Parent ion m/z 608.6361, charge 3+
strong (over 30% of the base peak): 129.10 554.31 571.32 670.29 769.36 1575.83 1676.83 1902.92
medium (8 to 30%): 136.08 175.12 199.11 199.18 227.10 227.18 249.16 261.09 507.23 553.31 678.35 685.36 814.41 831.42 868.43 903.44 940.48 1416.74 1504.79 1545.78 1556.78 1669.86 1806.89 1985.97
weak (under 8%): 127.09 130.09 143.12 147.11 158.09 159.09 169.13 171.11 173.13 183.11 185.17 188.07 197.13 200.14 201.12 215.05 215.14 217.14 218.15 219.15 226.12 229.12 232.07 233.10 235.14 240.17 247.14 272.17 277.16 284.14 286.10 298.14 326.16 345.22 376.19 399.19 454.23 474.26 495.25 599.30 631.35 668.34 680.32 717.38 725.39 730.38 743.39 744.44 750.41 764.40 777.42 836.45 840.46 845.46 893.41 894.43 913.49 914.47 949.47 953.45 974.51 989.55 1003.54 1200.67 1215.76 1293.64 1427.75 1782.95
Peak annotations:
| m/z | ion |
|---|---|
| 175.12 | y1 |
| 345.22 | y3 |
| 474.26 | y4 |
| 571.32 | y5 |
| 685.36 | y6 |
| 814.41 | y7 |
| 913.49 | y8 |
| 226.12 | b3 |
| 158.09 | y1-NH3 |
| 553.31 | y5-H2O |
| 277.16 | y5-H2O++ |
| 668.34 | y6-NH3 |
| 399.19 | y7-NH3++ |
| 599.30 | y11-NH3++ |
| 1293.64 | y12-H2O |
| 868.43 | y16-NH3++ |
| 893.41 | b9-H2O |
| 159.09 | Imm-W |
ID: AGPWTPEATVENPEAVR
How sure: 0.99
Modified residues: none
Formula: C80H122N22O27
Mass error: +0.8 ppm
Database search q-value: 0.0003
Protein: Hcy-binding domain-containing protein (NEMVEDRAFT_v1g236455, A7RLS1)
Taxon: Nematostella vectensis
Neutral mass: 1822.886 Da
Residues the ladder does not order: A1-P3, W4-T9, A15-V16

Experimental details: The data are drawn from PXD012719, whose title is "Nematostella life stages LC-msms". organism=Nematostella vectensis. The proteins underwent trypsin digestion. The instrument in this experiment was Q Exactive. Peaks come from MaxQuant's processed lists, in which most multiply charged fragments are given as 1+.